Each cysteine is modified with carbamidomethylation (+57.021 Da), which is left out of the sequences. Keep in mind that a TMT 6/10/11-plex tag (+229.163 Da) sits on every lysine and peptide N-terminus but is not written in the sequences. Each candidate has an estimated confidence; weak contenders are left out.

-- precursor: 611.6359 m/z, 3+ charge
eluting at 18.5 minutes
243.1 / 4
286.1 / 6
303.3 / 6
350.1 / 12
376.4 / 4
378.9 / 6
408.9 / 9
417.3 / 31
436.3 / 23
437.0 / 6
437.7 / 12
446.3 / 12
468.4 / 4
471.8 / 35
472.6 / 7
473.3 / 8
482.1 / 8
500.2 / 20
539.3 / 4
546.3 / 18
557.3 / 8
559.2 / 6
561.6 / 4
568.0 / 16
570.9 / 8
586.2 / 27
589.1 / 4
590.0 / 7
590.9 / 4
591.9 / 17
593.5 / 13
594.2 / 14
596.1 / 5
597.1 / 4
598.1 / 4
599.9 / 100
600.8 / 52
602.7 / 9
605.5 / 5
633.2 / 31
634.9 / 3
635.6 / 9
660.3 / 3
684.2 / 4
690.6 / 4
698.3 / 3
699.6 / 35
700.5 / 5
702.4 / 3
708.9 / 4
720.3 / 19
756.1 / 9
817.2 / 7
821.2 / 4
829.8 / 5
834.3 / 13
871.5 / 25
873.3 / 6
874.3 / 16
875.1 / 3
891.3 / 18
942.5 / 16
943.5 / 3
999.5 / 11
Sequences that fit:
- NELLGDAGNSSENQR (very high, 99%)
Elemental formula: C70[13C]4H122N23[15N]O30
Matched intensity: 53%
Cleavages seen: 13 of 14
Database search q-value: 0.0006
Taxon: Mus musculus
Order not fixed by the main ion series: N1-E2
Fragment annotation: 471.8 is b7++, 699.6 is b4 or b12-H2O++, 417.3 is y3, 633.2 is y5, 586.2 is b3, 871.5 is b6, 436.3 is b6++, 500.2 is b8++, 720.3 is y6, 891.3 is y8, 546.3 is y4, 591.9 is b10-H2O++, 568.0 is y11++, 874.3 is y8-NH3, 942.5 is b7, 834.3 is y7, 446.3 is y8++, 999.5 is b8, 557.3 is b9++, 473.3 is b2, 303.3 is y2, 286.1 is y2-NH3, 829.8 is b14++, 539.3 is y10++, 708.9 is b12++, 943.5 is b7 isotope

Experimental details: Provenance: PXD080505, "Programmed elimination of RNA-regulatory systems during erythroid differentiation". The study covers Homo sapiens and Mus musculus. The enzyme used for digestion was trypsin. Fragment ions were generated by CID. The fragment scans are low resolution (about ±0.5 m/z).